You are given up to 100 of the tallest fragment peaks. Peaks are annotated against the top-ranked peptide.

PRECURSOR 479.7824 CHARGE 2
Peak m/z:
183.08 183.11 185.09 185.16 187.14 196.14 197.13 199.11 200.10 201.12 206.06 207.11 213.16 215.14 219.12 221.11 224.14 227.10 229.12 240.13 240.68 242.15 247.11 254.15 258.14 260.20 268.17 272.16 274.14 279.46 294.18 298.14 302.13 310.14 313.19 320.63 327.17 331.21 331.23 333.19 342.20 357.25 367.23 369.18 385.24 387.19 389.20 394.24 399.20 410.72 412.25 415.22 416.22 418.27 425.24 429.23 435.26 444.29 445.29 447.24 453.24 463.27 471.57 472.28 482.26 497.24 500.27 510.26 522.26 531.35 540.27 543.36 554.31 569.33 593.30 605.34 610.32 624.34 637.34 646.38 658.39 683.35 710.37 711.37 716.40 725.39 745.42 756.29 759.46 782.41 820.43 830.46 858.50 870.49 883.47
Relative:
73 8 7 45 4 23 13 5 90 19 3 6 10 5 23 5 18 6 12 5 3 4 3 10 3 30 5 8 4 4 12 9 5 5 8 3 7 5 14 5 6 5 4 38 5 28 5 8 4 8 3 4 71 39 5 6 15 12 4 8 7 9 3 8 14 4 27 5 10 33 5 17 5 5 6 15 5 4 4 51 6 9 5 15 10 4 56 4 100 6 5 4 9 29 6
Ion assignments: y7 759.46, b2 200.10, b2-NH3 183.08, y6 646.38, y4 418.27, y5 531.35, y2 260.20, y8-NH3 870.49, internal-DISA 387.19, y4-NH3^2+ 201.12, y8-H2O^2+ 435.26, y3 331.23, internal-ISA-H2O 254.15, b3 313.19, internal-ISA 272.16, internal-LDI 342.20, internal-LDIS 429.23, internal-ISAI 385.24, b6-H2O 610.32
Candidates, best first:
* AQLDISAIK: 0.99
Modified residues: none; Molecular formula: C42H75N11O14; Monoisotopic mass: 957.5495 Da; Error: +0.8 ppm; Matched intensity: 43%; Bond coverage: 6 of 8; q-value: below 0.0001; From protein: Aminoglycoside phosphotransferase domain-containing protein (CT2055, Q8KAU7); Position in protein: 17-25; Precursor neutral mass: 957.550 Da; Residues whose order the peaks leave open: A1-Q2, I8-K9
Another precursor seems to contribute: VLSDVIVGR/2 at m/z 479.29, with b2 213.16, y3 331.21, b4 415.22, y4 444.29, y5 543.36, y6 658.39, y7 745.42, y8 858.50

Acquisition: The sample originates from Chlorobaculum tepidum TLS. Proteolysis: trypsin. Precursor fragmentation: HCD.